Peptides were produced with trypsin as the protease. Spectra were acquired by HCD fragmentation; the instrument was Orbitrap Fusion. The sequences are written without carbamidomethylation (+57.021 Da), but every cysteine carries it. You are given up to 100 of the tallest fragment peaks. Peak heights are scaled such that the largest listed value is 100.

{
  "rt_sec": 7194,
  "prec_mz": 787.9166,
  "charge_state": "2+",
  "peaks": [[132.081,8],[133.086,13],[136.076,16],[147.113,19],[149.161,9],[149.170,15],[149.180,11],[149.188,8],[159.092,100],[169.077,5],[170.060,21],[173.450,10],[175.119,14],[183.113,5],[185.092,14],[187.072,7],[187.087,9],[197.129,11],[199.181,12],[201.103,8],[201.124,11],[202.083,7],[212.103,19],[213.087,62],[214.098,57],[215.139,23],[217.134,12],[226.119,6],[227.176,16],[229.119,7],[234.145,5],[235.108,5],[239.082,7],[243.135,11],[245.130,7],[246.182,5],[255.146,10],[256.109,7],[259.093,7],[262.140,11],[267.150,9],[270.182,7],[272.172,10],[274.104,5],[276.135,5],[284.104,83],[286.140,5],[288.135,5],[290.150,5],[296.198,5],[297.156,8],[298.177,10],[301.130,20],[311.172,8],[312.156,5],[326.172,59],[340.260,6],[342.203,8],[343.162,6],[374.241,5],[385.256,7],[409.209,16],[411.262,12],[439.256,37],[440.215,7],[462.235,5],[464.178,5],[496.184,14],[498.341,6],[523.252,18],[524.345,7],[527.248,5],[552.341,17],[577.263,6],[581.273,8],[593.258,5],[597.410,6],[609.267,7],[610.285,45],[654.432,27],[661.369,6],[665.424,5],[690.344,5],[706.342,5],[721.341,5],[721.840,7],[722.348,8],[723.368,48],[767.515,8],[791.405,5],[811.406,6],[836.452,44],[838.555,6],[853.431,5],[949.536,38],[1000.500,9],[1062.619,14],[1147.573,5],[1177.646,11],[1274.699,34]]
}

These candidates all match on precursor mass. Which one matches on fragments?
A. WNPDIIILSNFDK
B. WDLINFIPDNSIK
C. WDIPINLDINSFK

A
Matched b and y ions: 12 for A, 1 for B and 3 for C.

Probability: 0.99
Ions assigned: 147.113 [y1], 262.140 [y2], 409.209 [y3], 523.252 [y4], 610.285 [y5], 723.368 [y6], 836.452 [y7], 949.536 [y8], 1062.619 [y9], 1177.646 [y10], 1274.699 [y11], 301.130 [b2], 593.258 [y5-NH3], 706.342 [y6-NH3], 284.104 [b2-NH3], 496.184 [b4-NH3], 609.267 [b5-NH3], 722.348 [b6-NH3], 326.172 [PDI internal], 340.260 [III internal], 342.203 [DII internal], 439.256 [PDII internal], 440.215 [NPDI internal], 462.235 [LSNF internal], 464.178 [SNFD internal], 552.341 [PDIII internal], 665.424 [PDIIIL internal], 159.092 [imm W]